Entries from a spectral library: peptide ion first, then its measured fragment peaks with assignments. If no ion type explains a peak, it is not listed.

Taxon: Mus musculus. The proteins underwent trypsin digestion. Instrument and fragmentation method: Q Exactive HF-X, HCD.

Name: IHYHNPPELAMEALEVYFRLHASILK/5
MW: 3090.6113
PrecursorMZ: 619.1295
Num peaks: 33
215.139 7 internal EL-CO
227.176 13 internal IL
243.133 6 internal EL
251.151 15 b2
260.198 15 y2
261.090 7 internal ME
332.127 8 internal AME
333.162 12 b5++
381.686 6 b6++
414.210 9 b3
460.312 6 y4
494.732 27 b8++
508.274 8 internal PPELA
531.349 7 y5
551.276 55 b4
578.286 9 b10-NH3++
586.797 100 b10++
624.368 44 y10++
652.315 27 b11++
665.306 25 b5
673.901 50 y11++
716.836 47 b12++
729.417 16 y12-H2O++
738.426 78 y12++
752.358 32 b13++
794.969 33 y13++
830.489 28 y14++
885.989 8 y15-H2O++
895.007 18 y15++
960.516 9 y16++
988.466 13 b8
1101.562 12 b9
1172.589 25 b10
How sure: very high, 99%

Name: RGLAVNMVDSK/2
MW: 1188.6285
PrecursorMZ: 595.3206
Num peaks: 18
84.081 53 imm(K-NH3)
86.097 47 imm(L/I)
87.056 7 imm(N)
104.053 15 imm(M)
129.102 100 y1-H2O
130.086 27 y1-NH3
147.113 39 y1
216.134 12 y2-H2O
234.145 64 y2
249.161 6 b5++
349.171 17 y3
579.289 6 y5
611.365 21 b6
714.406 8 a7
742.404 18 b7
813.481 13 a8
841.471 10 b8
956.494 36 b9
How sure: very high, 99%